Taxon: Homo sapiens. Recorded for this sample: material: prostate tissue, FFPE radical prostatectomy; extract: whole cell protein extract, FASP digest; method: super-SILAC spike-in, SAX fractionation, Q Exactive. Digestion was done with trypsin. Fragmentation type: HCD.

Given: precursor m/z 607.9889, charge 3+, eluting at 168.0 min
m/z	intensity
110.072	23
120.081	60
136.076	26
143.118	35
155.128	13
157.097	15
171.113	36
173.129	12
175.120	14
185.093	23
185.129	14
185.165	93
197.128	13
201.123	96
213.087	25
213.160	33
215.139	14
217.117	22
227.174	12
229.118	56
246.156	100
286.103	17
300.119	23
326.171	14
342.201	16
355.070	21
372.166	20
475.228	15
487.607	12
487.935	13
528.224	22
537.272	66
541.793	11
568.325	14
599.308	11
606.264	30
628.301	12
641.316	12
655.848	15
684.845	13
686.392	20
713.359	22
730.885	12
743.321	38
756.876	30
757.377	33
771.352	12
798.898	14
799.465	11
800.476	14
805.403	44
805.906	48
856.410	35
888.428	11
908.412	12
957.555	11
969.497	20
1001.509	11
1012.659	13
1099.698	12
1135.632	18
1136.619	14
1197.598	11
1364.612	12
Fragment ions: y1 = 175.120 | y2 = 246.156 | y4 = 475.228 | y5 = 606.264 | y6 = 743.321 | y6^2+ = 372.166 | y7 = 856.410 | y8 = 969.497 | y9^2+ = 541.793 | y10 = 1197.598 | y10^2+ = 599.308 | y11^2+ = 655.848 | y12^2+ = 713.359 | y13^2+ = 756.876 | y14^2+ = 805.403 | y14^3+ = 537.272 | b2 = 213.160 | a2 = 185.165 | int. PSD = 300.119 | int. LDL = 342.201 | int. PSDLDL = 641.316 | H immonium = 110.072 | y13^2+ isotope = 757.377 | y14^2+ isotope = 805.906
Candidate: VLPSDLDLLLHMNN[Deamidated]AR
Probability correct: 95%
Could also be: VLPSDLDLLLHMN[Deamidated]NAR [5%]
Molecular formula: C79H132N22O25S | Theoretical neutral mass: 1820.9455 Da | Error: -0.3 ppm | Bonds covered: 13 of 15 | Source protein: Protein THEM6 (THEM6, Q8WUY1) | Protein positions: 54-69 | Taxon: Homo sapiens | Neutral mass: 1820.945 Da | Residues whose order the peaks leave open: V1-L2, N13-N14